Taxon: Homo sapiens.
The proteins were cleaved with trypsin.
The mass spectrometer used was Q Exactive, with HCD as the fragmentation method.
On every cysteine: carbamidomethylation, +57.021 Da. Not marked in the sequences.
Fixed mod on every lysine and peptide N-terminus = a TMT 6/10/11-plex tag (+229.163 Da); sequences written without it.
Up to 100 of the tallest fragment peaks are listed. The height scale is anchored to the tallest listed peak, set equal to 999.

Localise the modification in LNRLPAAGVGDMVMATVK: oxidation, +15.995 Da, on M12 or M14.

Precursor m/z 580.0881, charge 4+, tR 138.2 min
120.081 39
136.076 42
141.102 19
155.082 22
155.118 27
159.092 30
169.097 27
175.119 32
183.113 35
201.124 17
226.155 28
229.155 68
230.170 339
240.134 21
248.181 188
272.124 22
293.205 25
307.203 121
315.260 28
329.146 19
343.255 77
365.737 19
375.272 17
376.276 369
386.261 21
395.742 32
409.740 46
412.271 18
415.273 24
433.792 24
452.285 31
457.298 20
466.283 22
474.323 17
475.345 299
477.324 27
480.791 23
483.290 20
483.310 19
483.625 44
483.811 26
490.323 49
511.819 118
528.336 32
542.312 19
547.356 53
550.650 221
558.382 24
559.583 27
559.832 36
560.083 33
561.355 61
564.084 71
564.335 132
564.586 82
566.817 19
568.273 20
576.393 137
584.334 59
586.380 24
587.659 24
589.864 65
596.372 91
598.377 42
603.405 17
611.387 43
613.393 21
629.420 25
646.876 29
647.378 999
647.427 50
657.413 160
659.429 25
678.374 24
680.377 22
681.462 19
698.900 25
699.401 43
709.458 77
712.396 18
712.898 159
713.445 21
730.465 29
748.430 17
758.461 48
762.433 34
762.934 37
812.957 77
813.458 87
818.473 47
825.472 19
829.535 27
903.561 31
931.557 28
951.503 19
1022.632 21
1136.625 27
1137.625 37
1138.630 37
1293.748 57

M14 accounts for b12++ at 712.898 and b13++ at 762.433, which M12 cannot do. LNRLPAAGVGDMVM[Oxidation]ATVK, modified at M14.

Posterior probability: 0.90
Annotation: internal PA-CO 141.102, internal PA 169.097, internal TV-H2O 183.113, internal TV 201.124, tag ion 230.170, internal PAA 240.134, internal VGD 272.124, b3++ 307.203, a1+ 315.260, internal GVGD 329.146, b1+ 343.255, y1+ 376.276, b5++ 412.271, b2+ 457.298, y2+ 475.345, b7++ 483.310, b8++ 511.819, y3-H2O+ 558.382, b9++ 561.355, parent-CH4SO++++ 564.084, parent-CH4SO++++ isotope 564.335, parent-CH4SO++++ 2nd isotope 564.586, y3+ 576.393, b10++ 589.864, b3-NH3+ 596.372, b3+ 613.393, y4-H2O+ 629.420, b11++ 647.378, y4+ 647.427, b4-NH3+ 709.458, b12++ 712.898, y5-CH4SO+ 730.465, b13++ 762.433, b13++ isotope 762.934, y6-CH4SO+ 829.535, b8+ 1022.632, b11+ 1293.748